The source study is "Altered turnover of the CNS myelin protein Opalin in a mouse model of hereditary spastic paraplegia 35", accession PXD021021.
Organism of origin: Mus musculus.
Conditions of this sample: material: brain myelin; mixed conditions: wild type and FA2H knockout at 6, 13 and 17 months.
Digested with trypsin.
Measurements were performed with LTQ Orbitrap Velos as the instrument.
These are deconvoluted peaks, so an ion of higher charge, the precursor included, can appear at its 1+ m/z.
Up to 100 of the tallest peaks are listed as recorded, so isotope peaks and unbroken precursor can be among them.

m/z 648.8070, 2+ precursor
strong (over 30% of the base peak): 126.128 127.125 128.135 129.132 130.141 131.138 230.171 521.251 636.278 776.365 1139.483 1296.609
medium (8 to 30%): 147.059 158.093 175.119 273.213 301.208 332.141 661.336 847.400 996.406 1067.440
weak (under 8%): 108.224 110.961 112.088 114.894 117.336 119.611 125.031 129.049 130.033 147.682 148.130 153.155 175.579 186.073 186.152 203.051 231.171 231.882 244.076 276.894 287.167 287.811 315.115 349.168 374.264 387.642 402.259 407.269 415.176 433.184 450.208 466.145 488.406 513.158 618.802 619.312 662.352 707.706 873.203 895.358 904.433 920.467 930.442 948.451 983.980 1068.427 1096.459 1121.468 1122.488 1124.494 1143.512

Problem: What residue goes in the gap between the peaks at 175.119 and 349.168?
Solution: A difference of 174.049 is observed; it matches cysteine (C) with propionamide, residue mass 174.046.

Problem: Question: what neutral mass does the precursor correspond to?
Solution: Result 1295.599 Da; calc: (m/z − 1.00728) × 2.

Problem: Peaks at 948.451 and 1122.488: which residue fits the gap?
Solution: The difference is 174.037, which corresponds to cysteine (C) with propionamide, residue mass 174.046.

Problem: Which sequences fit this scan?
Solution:
1. [+229.1629]-ATGSDDATC[+71.0371]R, 99%

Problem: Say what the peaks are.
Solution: 112.088 = imm(R-NH3); 126.128 = reporter ion; 127.125 = reporter ion; 128.135 = reporter ion; 129.132 = reporter ion; 130.141 = reporter ion; 131.138 = reporter ion; 158.093 = y1-NH3; 175.119 = y1; 230.171 = whole tag; 273.213 = a1; 301.208 = b1; 332.141 = y2-NH3; 349.168 = y2; 374.264 = a2; 402.259 = b2; 433.184 = y3-NH3; 521.251 = y4; 636.278 = y5; 661.336 = b5; 776.365 = b6; 847.400 = b7; 895.358 = y8; 930.442 = b8-H2O; 948.451 = b8; 996.406 = y9; 1122.488 = b9; 1296.609 = precursor

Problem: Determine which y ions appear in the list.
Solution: y1, y2, y4, y5, y8 and y9.

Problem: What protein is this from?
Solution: Guanine nucleotide-binding protein subunit beta-4 (Gnb4, P29387), residues 242 to 251; number of other genes with the same peptide: 1.

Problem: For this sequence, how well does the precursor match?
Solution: Error +1.2 ppm vs. calculated m/z 648.8062.

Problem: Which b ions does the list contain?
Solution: b1, b2, b5, b6, b7, b8 and b9.